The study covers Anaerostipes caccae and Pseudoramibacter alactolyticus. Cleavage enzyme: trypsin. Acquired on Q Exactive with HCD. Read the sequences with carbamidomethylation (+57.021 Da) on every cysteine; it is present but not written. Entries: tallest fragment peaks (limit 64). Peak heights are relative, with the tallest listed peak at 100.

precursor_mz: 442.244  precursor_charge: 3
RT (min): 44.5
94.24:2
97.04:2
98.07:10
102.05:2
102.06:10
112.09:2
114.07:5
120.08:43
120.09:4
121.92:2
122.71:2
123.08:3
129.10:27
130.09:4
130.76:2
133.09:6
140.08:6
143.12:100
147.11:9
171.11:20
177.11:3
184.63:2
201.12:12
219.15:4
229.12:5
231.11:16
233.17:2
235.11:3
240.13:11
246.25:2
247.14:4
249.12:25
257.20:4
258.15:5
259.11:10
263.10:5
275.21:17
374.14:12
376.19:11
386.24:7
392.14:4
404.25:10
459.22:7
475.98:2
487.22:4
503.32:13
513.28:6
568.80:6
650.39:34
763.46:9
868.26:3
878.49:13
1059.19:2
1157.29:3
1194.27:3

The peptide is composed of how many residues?
Residue count: 11.

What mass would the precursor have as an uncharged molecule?
Computed: 1323.710 Da. Method: (m/z − 1.00728) × 3.

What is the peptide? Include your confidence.
#1 GLEFDIFVEKK (confidence 99%)

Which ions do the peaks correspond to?
m/z 147.11: y1
m/z 275.21: y2
m/z 404.25: y3
m/z 503.32: y4
m/z 650.39: y5
m/z 763.46: y6
m/z 878.49: y7
m/z 513.28: y8++
m/z 171.11: b2
m/z 129.10: y1-H2O
m/z 130.09: y1-NH3
m/z 257.20: y2-H2O
m/z 386.24: y3-H2O
m/z 568.80: y9-H2O++
m/z 143.12: a2
m/z 201.12: int DI-CO
m/z 219.15: int FV-CO
m/z 229.12: int DI
m/z 235.11: int FD-CO
m/z 240.13: int EK-H2O
m/z 247.14: int FV
m/z 258.15: int EK
m/z 263.10: int FD
m/z 374.14: int EFD-H2O
m/z 376.19: int FDI
m/z 392.14: int EFD
m/z 102.06: E immonium
m/z 120.08: F immonium

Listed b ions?
b2.

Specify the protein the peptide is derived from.
Xanthine phosphoribosyltransferase (xpt, B0MFA6, Anaerostipes caccae), residues 134 to 144.

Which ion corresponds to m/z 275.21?
That's y2 at m/z 275.21, in other words the last 2 residues (KK), charge 1+.